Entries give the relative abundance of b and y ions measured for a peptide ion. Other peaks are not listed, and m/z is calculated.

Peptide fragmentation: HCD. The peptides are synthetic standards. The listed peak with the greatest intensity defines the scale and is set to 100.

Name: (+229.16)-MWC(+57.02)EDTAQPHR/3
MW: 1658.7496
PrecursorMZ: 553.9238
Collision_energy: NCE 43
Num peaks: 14
175.12 83 y1
205.12 8 y3 2+
312.18 24 y2
361.21 98 b1
409.23 100 y3
537.29 13 y4
547.29 54 b2
608.33 28 y5
707.32 37 b3
709.37 18 y6
824.40 14 y7
836.36 12 b4
951.39 28 b5
1052.44 4 b6

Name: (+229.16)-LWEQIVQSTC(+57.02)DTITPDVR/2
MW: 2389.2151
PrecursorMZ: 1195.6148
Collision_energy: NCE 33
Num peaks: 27
175.12 12 y1
274.19 100 y2
343.25 29 b1
486.27 17 y4
529.33 15 b2
587.31 11 y5
658.38 21 b3
700.40 3 y6
786.43 28 b4
801.45 28 y7
899.52 28 b5
916.47 2 y8
998.59 22 b6
1076.50 3 y9
1126.65 13 b7
1177.55 4 y10
1213.68 3 b8
1264.58 8 y11
1314.73 1 b9
1392.64 8 y12
1491.71 7 y13
1589.78 5 b11
1604.79 3 y14
1690.83 1 b12
1732.85 2 y15
1861.90 1 y16
1904.96 1 b14

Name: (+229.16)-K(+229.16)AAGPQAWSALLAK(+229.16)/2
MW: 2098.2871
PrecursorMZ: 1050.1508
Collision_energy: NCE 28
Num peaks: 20
376.28 100 y1
447.31 47 y2
560.40 31 y3
587.43 52 b1
658.47 20 b2
673.48 13 y4
678.40 9 b9 2+
713.91 23 b10 2+
729.50 31 b3
744.52 12 y5
770.46 34 b11 2+
786.52 19 b4
827.00 34 b12 2+
831.55 16 y6
862.52 25 b13 2+
1082.67 14 b7
1268.75 10 b8
1370.80 13 y11
1441.84 7 y12
1512.87 8 y13

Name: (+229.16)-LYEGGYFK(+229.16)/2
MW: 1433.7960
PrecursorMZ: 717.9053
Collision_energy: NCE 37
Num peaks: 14
343.25 100 b1
376.28 76 y1
506.32 43 b2
523.34 44 y2
635.36 40 b3
686.41 15 y3
692.38 13 b4
743.43 19 y4
749.40 30 b5
800.45 56 y5
912.47 28 b6
929.49 32 y6
1059.53 13 b7
1092.56 44 y7

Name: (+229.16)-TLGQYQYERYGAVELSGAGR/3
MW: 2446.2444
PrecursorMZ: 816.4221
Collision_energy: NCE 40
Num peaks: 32
175.12 70 y1
232.14 15 y2
303.18 9 y3
331.22 65 b1
360.20 22 y4
444.30 34 b2
447.23 28 y5
501.32 36 b3
560.32 55 y6
618.33 19 y12 2+
629.38 100 b4
682.85 3 y13 2+
684.86 7 b9 2+
689.36 26 y7
788.43 19 y8
792.45 40 b5
794.90 9 b11 2+
828.41 2 y15 2+
830.42 18 b12 2+
859.46 16 y9
879.95 9 b13 2+
909.94 3 y16 2+
916.48 51 y10
920.50 41 b6
944.48 16 b14 2+
1044.53 3 b16 2+
1059.02 4 y19 2+
1073.04 2 b17 2+
1079.55 48 y11
1083.57 9 b7
1137.07 11 b19 2+
1212.61 11 b8

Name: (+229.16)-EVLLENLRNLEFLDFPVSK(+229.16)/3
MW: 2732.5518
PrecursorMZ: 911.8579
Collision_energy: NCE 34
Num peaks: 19
330.22 14 y4 2+
359.21 21 b1
376.28 14 y1
458.28 14 b2
463.31 29 y2
562.38 7 y3
571.37 14 b3
598.86 7 b8 2+
659.43 50 y4
684.45 7 b4
776.95 21 b11 2+
806.50 64 y5
813.49 7 b5
850.48 14 b12 2+
907.02 14 b13 2+
921.52 14 y6
961.04 7 y14 2+
964.54 100 b14 2+
1038.07 21 b15 2+

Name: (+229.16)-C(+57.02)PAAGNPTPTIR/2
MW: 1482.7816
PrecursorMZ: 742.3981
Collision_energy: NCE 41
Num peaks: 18
175.12 76 y1
288.20 13 y2
389.25 3 y3
390.20 100 b1
486.30 29 y4
487.25 5 b2
558.29 31 b3
629.33 23 b4
684.40 29 y6
686.35 24 b5
798.45 5 y7
800.39 68 b6
855.47 16 y8
897.45 4 b7
926.51 15 y9
997.54 11 y10
998.49 10 b8
1094.60 88 y11

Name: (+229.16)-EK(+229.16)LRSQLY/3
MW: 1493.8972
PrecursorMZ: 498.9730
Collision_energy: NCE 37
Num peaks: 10
182.08 45 y1
295.17 12 y2
358.74 23 b2 2+
415.28 33 b3 2+
536.85 100 b5 2+
568.85 23 y7 2+
600.88 25 b6 2+
657.42 5 b7 2+
666.36 4 y5
779.44 9 y6

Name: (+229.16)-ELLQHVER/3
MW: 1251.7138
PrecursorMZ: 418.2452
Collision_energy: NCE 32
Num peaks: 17
175.12 29 y1
270.65 31 y4 2+
304.16 22 y2
334.68 1 y5 2+
359.21 48 b1
391.22 1 y6 2+
403.23 63 y3
425.75 5 b5 2+
447.76 1 y7 2+
472.30 100 b2
475.29 1 b6 2+
540.29 60 y4
585.38 59 b3
668.35 15 y5
713.44 33 b4
781.43 3 y6
894.52 1 y7

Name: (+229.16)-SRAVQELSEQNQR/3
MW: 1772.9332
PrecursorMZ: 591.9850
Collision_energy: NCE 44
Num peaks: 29
175.12 78 y1
237.16 58 b2 2+
272.67 12 b3 2+
303.18 18 y2
317.20 16 b1
322.21 12 b4 2+
386.24 39 b5 2+
417.22 16 y3
450.76 100 b6 2+
473.30 10 b2
507.30 31 b7 2+
544.34 6 b3
545.28 33 y4
550.82 27 b8 2+
615.34 15 b9 2+
643.41 19 b4
674.32 16 y5
679.37 3 b10 2+
761.35 55 y6
771.47 13 b5
800.42 3 b12 2+
874.44 27 y7
900.51 30 b6
1003.48 15 y8
1100.63 4 b8
1131.54 9 y9
1229.67 3 b9
1230.61 6 y10
1301.64 4 y11

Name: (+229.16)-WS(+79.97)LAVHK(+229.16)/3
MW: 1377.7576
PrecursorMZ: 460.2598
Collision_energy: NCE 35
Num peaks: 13
257.17 100 y2 2+
306.71 12 y3 2+
342.22 3 y4 2+
376.28 50 y1
398.77 2 y5 2+
416.25 3 b1
513.33 41 y2
583.25 1 b2
612.40 5 y3
683.44 1 y4
696.33 1 b3
767.37 4 b4
866.44 1 b5